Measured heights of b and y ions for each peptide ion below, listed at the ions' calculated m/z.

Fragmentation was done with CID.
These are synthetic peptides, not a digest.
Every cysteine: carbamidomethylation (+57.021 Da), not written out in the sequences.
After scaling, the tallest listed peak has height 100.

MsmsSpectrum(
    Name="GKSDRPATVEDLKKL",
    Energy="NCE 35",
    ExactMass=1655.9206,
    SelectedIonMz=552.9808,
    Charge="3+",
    peaks={186.1237: (6, "b(2)"), 251.1916: (2, "y(4)++"), 260.1969: (10, "y(2)"), 272.6455: (1, "b(5)++"), 273.1557: (2, "b(3)"), 308.7050: (1, "y(5)++"), 321.1719: (1, "b(6)++"), 373.2263: (1, "y(6)++"), 388.1827: (6, "b(4)"), 388.2918: (6, "y(3)"), 407.2143: (4, "b(8)++"), 422.7606: (3, "y(7)++"), 456.7485: (10, "b(9)++"), 473.2844: (2, "y(8)++"), 501.3759: (15, "y(4)"), 508.8029: (3, "y(9)++"), 521.2698: (9, "b(10)++"), 544.2838: (18, "b(5)"), 557.3293: (1, "y(10)++"), 578.7833: (25, "b(11)++"), 616.4028: (4, "y(5)"), 635.3253: (13, "b(12)++"), 635.3799: (13, "y(11)++"), 641.3365: (2, "b(6)"), 692.8934: (8, "y(12)++"), 699.3728: (24, "b(13)++"), 712.3737: (2, "b(7)"), 736.4094: (100, "y(13)++"), 745.4454: (8, "y(6)"), 763.4203: (11, "b(14)++"), 800.4568: (1, "y(14)++"), 813.4213: (2, "b(8)"), 844.5139: (4, "y(7)"), 912.4897: (2, "b(9)"), 945.5615: (1, "y(8)"), 1016.5986: (1, "y(9)"), 1041.5323: (1, "b(10)"), 1113.6514: (1, "y(10)"), 1156.5593: (2, "b(11)"), 1269.6433: (4, "b(12)"), 1269.7526: (4, "y(11)")}
)

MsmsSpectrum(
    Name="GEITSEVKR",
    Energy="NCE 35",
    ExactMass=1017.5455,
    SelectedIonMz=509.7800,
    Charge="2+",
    peaks={175.1190: (9, "y(1)"), 187.0713: (14, "b(2)"), 266.1661: (1, "y(4)++"), 300.1554: (9, "b(3)"), 303.2139: (7, "y(2)"), 309.6821: (4, "y(5)++"), 360.2060: (28, "y(6)++"), 401.2031: (13, "b(4)"), 402.2823: (19, "y(3)"), 416.7480: (100, "y(7)++"), 422.7242: (1, "b(8)++"), 481.2693: (4, "y(8)++"), 488.2351: (2, "b(5)"), 531.3250: (18, "y(4)"), 617.2777: (3, "b(6)"), 618.3569: (67, "y(5)"), 716.3461: (4, "b(7)"), 719.4046: (96, "y(6)"), 832.4887: (20, "y(7)"), 844.4411: (1, "b(8)"), 961.5313: (1, "y(8)")}
)

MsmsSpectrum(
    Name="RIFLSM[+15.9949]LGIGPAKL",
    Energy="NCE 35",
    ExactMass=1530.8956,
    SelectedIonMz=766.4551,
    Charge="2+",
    peaks={260.1969: (10, "y(2)"), 270.1924: (2, "b(2)"), 328.2105: (1, "y(7)++"), 331.2340: (1, "y(3)"), 417.2609: (4, "b(3)"), 428.2867: (15, "y(4)"), 439.2519: (1, "b(7)++"), 458.2702: (1, "y(9)++"), 467.7626: (7, "b(8)++"), 485.3082: (43, "y(5)"), 524.3046: (6, "b(9)++"), 530.3449: (14, "b(4)"), 552.8154: (4, "b(10)++"), 558.3283: (1, "y(11)++"), 598.3923: (9, "y(6)"), 601.3417: (4, "b(11)++"), 617.3770: (9, "b(5)"), 636.8603: (3, "b(12)++"), 655.4138: (17, "y(7)"), 688.4045: (1, "y(13)++"), 700.9078: (19, "b(13)++"), 768.4978: (1, "y(8)"), 877.4964: (21, "b(7)"), 915.5332: (3, "y(9)"), 934.5179: (22, "b(8)"), 1002.5652: (6, "y(10)"), 1047.6019: (100, "b(9)"), 1104.6234: (58, "b(10)"), 1115.6493: (3, "y(11)"), 1201.6761: (1, "b(11)"), 1262.7177: (3, "y(12)"), 1272.7133: (49, "b(12)"), 1375.8018: (3, "y(13)"), 1400.8082: (1, "b(13)")}
)

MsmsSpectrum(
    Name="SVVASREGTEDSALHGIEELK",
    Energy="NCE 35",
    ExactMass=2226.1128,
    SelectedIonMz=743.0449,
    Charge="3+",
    peaks={260.1969: (12, "y(2)"), 286.1761: (2, "b(3)"), 316.1867: (1, "y(5)++"), 344.6974: (1, "y(6)++"), 357.2133: (1, "b(4)"), 365.1981: (1, "b(7)++"), 389.2395: (2, "y(3)"), 393.7089: (1, "b(8)++"), 413.2269: (15, "y(7)++"), 444.2327: (1, "b(9)++"), 444.2453: (1, "b(5)"), 469.7689: (2, "y(8)++"), 505.2875: (2, "y(9)++"), 508.7540: (1, "b(10)++"), 518.2820: (4, "y(4)"), 548.8035: (22, "y(10)++"), 566.2675: (5, "b(11)++"), 600.3464: (5, "b(6)"), 606.3170: (7, "y(11)++"), 609.7835: (4, "b(12)++"), 631.3661: (4, "y(5)"), 645.3021: (3, "b(13)++"), 670.8383: (2, "y(12)++"), 688.3876: (38, "y(6)"), 701.8441: (1, "b(14)++"), 721.3621: (5, "y(13)++"), 729.3890: (4, "b(7)"), 770.3735: (19, "b(15)++"), 786.4105: (2, "b(8)"), 798.8843: (10, "b(16)++"), 814.3941: (2, "y(15)++"), 825.4465: (33, "y(7)"), 855.4263: (13, "b(17)++"), 887.4581: (2, "b(9)"), 892.4447: (3, "y(16)++"), 935.9607: (9, "y(17)++"), 938.5306: (10, "y(8)"), 984.4689: (100, "b(19)++"), 1009.5677: (3, "y(9)"), 1016.5007: (6, "b(10)"), 1070.5476: (1, "y(20)++"), 1096.5997: (3, "y(10)"), 1131.5277: (15, "b(11)"), 1211.6266: (2, "y(11)"), 1218.5597: (2, "b(12)"), 1289.5968: (8, "b(13)"), 1402.6809: (14, "b(14)"), 1441.7169: (1, "y(13)"), 1498.7384: (1, "y(14)"), 1539.7397: (1, "b(15)")}
)

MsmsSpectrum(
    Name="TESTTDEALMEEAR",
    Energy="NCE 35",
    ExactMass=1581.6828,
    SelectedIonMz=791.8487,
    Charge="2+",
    peaks={231.0975: (5, "b(2)"), 246.1561: (8, "y(2)"), 318.1296: (4, "b(3)"), 375.1987: (22, "y(3)"), 419.1772: (2, "b(4)"), 504.2412: (63, "y(4)"), 520.2249: (4, "b(5)"), 532.2399: (1, "y(9)++"), 582.7637: (2, "y(10)++"), 633.2875: (2, "y(11)++"), 635.2519: (100, "b(6)"), 635.2817: (100, "y(5)"), 676.8035: (28, "y(12)++"), 741.3248: (2, "y(13)++"), 748.3658: (58, "y(6)"), 764.2945: (10, "b(7)"), 819.4029: (47, "y(7)"), 835.3316: (15, "b(8)"), 948.4156: (58, "b(9)"), 948.4455: (58, "y(8)"), 1063.4724: (50, "y(9)"), 1079.4562: (22, "b(10)"), 1164.5201: (30, "y(10)"), 1208.4988: (17, "b(11)"), 1265.5677: (16, "y(11)"), 1337.5413: (8, "b(12)"), 1352.5999: (58, "y(12)"), 1408.5785: (5, "b(13)")}
)

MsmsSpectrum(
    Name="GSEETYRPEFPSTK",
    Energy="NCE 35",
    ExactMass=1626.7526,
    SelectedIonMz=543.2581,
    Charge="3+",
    peaks={168.0999: (1, "y(3)++"), 216.6263: (1, "y(4)++"), 248.1605: (1, "y(2)"), 274.1034: (3, "b(3)"), 290.1605: (1, "y(5)++"), 335.1925: (1, "y(3)"), 354.6818: (1, "y(6)++"), 403.1460: (42, "b(4)"), 403.2082: (42, "y(7)++"), 412.1827: (29, "b(7)++"), 432.2453: (4, "y(4)"), 481.2587: (28, "y(8)++"), 504.1936: (12, "b(5)"), 525.2303: (13, "b(9)++"), 562.7904: (59, "y(9)++"), 579.3137: (3, "y(5)"), 598.7646: (2, "b(10)++"), 613.3142: (57, "y(10)++"), 647.2910: (1, "b(11)++"), 667.2570: (3, "b(6)"), 677.8355: (100, "y(11)++"), 690.8069: (1, "b(12)++"), 708.3563: (2, "y(6)"), 741.3308: (1, "b(13)++"), 742.3568: (58, "y(12)++"), 785.8728: (1, "y(13)++"), 805.4091: (35, "y(7)"), 823.3581: (5, "b(7)"), 920.4108: (1, "b(8)"), 961.5101: (1, "y(8)"), 1049.4534: (1, "b(9)"), 1196.5219: (1, "b(10)")}
)

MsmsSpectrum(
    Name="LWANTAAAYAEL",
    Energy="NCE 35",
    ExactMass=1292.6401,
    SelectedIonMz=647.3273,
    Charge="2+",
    peaks={261.1445: (5, "y(2)"), 300.1707: (3, "b(2)"), 332.1816: (25, "y(3)"), 371.2078: (4, "b(3)"), 485.2507: (4, "b(4)"), 495.2449: (23, "y(4)"), 566.2820: (19, "y(5)"), 586.2984: (6, "b(5)"), 637.3192: (35, "y(6)"), 657.3355: (6, "b(6)"), 708.3563: (6, "y(7)"), 728.3726: (13, "b(7)"), 799.4097: (25, "b(8)"), 809.4039: (5, "y(8)"), 923.4469: (6, "y(9)"), 962.4730: (100, "b(9)"), 994.4840: (1, "y(10)"), 1033.5101: (22, "b(10)"), 1162.5527: (25, "b(11)"), 1180.5634: (2, "y(11)")}
)

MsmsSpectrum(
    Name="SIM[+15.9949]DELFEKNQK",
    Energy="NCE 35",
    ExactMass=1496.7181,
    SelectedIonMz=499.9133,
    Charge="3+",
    peaks={147.1128: (1, "y(1)"), 195.1108: (1, "y(3)++"), 201.1234: (8, "b(2)"), 259.1583: (1, "y(4)++"), 275.1714: (1, "y(2)"), 323.6796: (1, "y(5)++"), 348.1588: (1, "b(3)"), 389.2143: (1, "y(3)"), 397.2138: (2, "y(6)++"), 453.7558: (5, "y(7)++"), 463.1857: (1, "b(4)"), 517.3093: (1, "y(4)"), 518.2771: (3, "y(8)++"), 555.2628: (1, "b(9)++"), 575.7906: (10, "y(9)++"), 592.2283: (1, "b(5)"), 612.2843: (1, "b(10)++"), 646.3519: (1, "y(5)"), 649.3083: (100, "y(10)++"), 676.3135: (1, "b(11)++"), 705.3124: (1, "b(6)"), 705.8503: (1, "y(11)++"), 793.4203: (1, "y(6)"), 852.3808: (1, "b(7)"), 906.5043: (1, "y(7)"), 981.4234: (1, "b(8)"), 1035.5470: (1, "y(8)"), 1109.5183: (1, "b(9)"), 1223.5613: (1, "b(10)")}
)

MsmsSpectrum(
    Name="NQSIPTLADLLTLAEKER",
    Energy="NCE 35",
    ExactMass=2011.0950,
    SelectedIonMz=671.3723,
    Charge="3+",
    peaks={243.1088: (6, "b(2)"), 281.1532: (1, "y(4)++"), 304.1616: (1, "y(2)"), 330.1408: (2, "b(3)"), 373.2138: (1, "y(6)++"), 432.2565: (1, "y(3)"), 443.2249: (2, "b(4)"), 480.2797: (1, "y(8)++"), 536.8217: (1, "y(9)++"), 540.2776: (1, "b(5)"), 561.2991: (1, "y(4)"), 594.3351: (1, "y(10)++"), 629.8537: (1, "y(11)++"), 632.3362: (1, "y(5)"), 641.3253: (1, "b(6)"), 686.3958: (1, "y(12)++"), 736.9196: (1, "y(13)++"), 745.4203: (1, "y(6)"), 754.4094: (1, "b(7)"), 785.4460: (100, "y(14)++"), 825.4465: (1, "b(8)"), 841.9880: (25, "y(15)++"), 846.4680: (1, "y(7)"), 854.9776: (1, "b(16)++"), 885.5040: (80, "y(16)++"), 919.4989: (1, "b(17)++"), 949.5333: (1, "y(17)++"), 959.5520: (1, "y(8)"), 1053.5575: (1, "b(10)"), 1072.6361: (1, "y(9)"), 1166.6416: (1, "b(11)"), 1187.6631: (1, "y(10)"), 1267.6892: (1, "b(12)"), 1569.8846: (1, "y(14)")}
)

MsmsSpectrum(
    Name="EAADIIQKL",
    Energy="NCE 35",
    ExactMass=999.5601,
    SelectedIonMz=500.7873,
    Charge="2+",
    peaks={201.0870: (6, "b(2)"), 260.1969: (100, "y(2)"), 272.1241: (3, "b(3)"), 307.7154: (1, "y(5)++"), 365.2289: (1, "y(6)++"), 387.1510: (6, "b(4)"), 388.2554: (74, "y(3)"), 400.7475: (12, "y(7)++"), 435.2400: (28, "b(8)++"), 436.2660: (3, "y(8)++"), 613.3192: (8, "b(6)"), 614.4236: (26, "y(5)"), 729.4505: (23, "y(6)"), 741.3777: (23, "b(7)"), 800.4876: (15, "y(7)"), 869.4727: (13, "b(8)"), 871.5247: (1, "y(8)")}
)

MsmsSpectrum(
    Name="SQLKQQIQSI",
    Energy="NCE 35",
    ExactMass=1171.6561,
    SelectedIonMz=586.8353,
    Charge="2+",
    peaks={216.0979: (28, "b(2)"), 219.1339: (29, "y(2)"), 293.1714: (1, "b(5)++"), 329.1819: (53, "b(3)"), 347.1925: (33, "y(3)"), 357.2007: (2, "b(6)++"), 413.7427: (10, "b(7)++"), 422.7480: (1, "y(7)++"), 457.2769: (14, "b(4)"), 460.2766: (22, "y(4)"), 477.7720: (61, "b(8)++"), 479.2900: (1, "y(8)++"), 521.2880: (80, "b(9)++"), 543.3193: (3, "y(9)++"), 585.3355: (1, "b(5)"), 713.3940: (36, "b(6)"), 716.3937: (14, "y(6)"), 826.4781: (100, "b(7)"), 844.4887: (28, "y(7)"), 954.5367: (63, "b(8)"), 957.5728: (33, "y(8)"), 1041.5687: (1, "b(9)")}
)